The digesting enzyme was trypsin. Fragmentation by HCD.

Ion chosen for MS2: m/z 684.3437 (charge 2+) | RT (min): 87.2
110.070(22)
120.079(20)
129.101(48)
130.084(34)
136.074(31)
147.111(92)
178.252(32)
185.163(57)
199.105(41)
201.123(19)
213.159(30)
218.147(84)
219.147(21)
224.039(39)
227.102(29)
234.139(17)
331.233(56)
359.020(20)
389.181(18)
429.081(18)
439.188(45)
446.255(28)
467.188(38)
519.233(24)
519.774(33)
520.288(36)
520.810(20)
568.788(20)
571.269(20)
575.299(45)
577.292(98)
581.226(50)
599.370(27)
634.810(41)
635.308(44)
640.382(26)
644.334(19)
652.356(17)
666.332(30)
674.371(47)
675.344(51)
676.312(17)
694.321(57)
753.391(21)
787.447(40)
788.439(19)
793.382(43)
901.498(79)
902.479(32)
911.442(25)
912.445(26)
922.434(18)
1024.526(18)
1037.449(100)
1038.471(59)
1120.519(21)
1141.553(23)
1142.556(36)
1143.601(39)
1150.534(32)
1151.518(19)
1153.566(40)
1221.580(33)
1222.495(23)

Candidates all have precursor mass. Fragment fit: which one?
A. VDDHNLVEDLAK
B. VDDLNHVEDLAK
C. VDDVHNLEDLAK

A fits best. Tally of matched b and y ions: 21 for A, 17 for B and 15 for C.

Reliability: 0.99
Labelled peaks:
* 110.070 = immonium H
* 129.101 = y(1)-H2O
* 130.084 = y(1)-NH3
* 147.111 = y(1)
* 185.163 = int. LV-CO
* 201.123 = y(2)-NH3
* 213.159 = int. LV
* 218.147 = y(2)
* 331.233 = y(3)
* 446.255 = y(4)
* 467.188 = b(4)
* 519.233 = b(9)²⁺
* 519.774 = y(9)²⁺
* 568.788 = y(10)-NH3²⁺
* 575.299 = y(5)
* 577.292 = y(10)²⁺
* 581.226 = b(5)
* 634.810 = y(11)²⁺
* 635.308 = y(11)²⁺+i
* 674.371 = y(6)
* 675.344 = p-H2O²⁺
* 676.312 = b(6)-H2O
* 694.321 = b(6)
* 787.447 = y(7)
* 793.382 = b(7)
* 901.498 = y(8)
* 922.434 = b(8)
* 1037.449 = b(9)
* 1150.534 = b(10)
* 1153.566 = y(10)
* 1221.580 = b(11)